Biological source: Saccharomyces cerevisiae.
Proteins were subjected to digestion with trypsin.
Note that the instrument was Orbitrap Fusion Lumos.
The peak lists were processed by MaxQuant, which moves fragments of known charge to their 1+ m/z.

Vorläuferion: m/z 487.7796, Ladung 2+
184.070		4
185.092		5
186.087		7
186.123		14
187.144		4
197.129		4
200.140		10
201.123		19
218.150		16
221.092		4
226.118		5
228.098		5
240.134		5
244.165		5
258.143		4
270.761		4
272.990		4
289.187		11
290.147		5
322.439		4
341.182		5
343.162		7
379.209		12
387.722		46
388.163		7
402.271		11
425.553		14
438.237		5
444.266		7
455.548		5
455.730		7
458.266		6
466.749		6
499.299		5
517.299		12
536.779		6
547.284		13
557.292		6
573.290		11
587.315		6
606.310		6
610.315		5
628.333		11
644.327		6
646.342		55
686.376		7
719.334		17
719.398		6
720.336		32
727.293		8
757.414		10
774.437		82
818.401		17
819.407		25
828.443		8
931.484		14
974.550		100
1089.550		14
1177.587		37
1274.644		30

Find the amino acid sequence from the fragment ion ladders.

The precursor at m/z 487.7796 with charge 2+ has a neutral mass of 973.545 Da.

y-ion ladder, read starting at the C-terminus, from H2O plus a proton (19.018):
y2 218.150: +199.132 = possibly A + K
y3 289.187: +71.037 = A
y4 402.271: +113.084 = L/I
y5 517.299: +115.028 = D
y6 646.342: +129.043 = E
y7 774.437: +128.095 = K
The gap from the last y ion to the whole peptide (MH+) is 200.11, which corresponds to possibly L/I + S, or T + V

The b series goes from the N-terminus, and its starting value is a proton (1.007):
b2 201.123: +200.116 = possibly L/I + S, or T + V
b4 458.266: +257.143 = possibly E + K, or R + T
b5 573.290: +115.024 = D
b6 686.376: +113.086 = L/I
b7 757.414: +71.038 = A
b8 828.443: +71.029 = A
Subtract the last b ion from the whole peptide (MH+, less water): 128.10 = K

So far the sequence reads <200.116>KEDLAAK, with masses in place of the unread parts. Any L could be I.

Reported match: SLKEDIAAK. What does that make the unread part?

200.116 Da is SL, whose residues add up to 200.116.
Its calculated mass is 973.544 Da, and the precursor gives 973.545.

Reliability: 99%
Annotated peaks:
- y_2, 218.15
- y_3, 289.19
- y_4, 402.27
- y_5, 517.30
- y_6, 646.34
- y_7, 774.44
- y_7^2, 387.72
- y_8^2, 444.27
- b_2, 201.12
- b_4, 458.27
- b_5, 573.29
- b_6, 686.38
- b_7, 757.41
- b_7^2, 379.21
- b_8, 828.44
- y_2-H2O, 200.14
- y_6-H2O, 628.33
- prec, 974.55